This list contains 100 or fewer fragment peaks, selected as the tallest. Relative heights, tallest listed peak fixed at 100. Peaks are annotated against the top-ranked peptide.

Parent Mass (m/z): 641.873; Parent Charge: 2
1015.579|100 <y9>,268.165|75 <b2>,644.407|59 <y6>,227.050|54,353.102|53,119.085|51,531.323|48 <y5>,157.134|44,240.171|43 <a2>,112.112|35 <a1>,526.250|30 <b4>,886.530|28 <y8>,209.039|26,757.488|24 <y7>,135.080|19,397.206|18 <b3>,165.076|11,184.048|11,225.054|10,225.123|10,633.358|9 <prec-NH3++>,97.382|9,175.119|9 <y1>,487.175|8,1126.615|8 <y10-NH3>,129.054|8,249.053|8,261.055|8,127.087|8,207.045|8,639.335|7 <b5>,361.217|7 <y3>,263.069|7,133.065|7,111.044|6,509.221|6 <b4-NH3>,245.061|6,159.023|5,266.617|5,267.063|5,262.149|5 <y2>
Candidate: [Delta:H(2)C(2)]-IQEEILGLVSR
Conf.: probable
Explained intensity: 57% | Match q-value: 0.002 | Taxon: Saccharomyces cerevisiae | Order not shown by the fragments: I1-Q2, G7-L8

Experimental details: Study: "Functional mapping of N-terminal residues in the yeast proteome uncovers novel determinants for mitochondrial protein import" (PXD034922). The sample is from Saccharomyces cerevisiae. Recorded for this sample: strain: BY4741; material: cells; genotype: NAT3-protein A tagged; treatment: bait Nat3p (NatB); extract: IgG affinity purification of translating ribosomes (sel-TRAP). The digest was prepared with trypsin. Spectra from Q Exactive, fragmentation method HCD.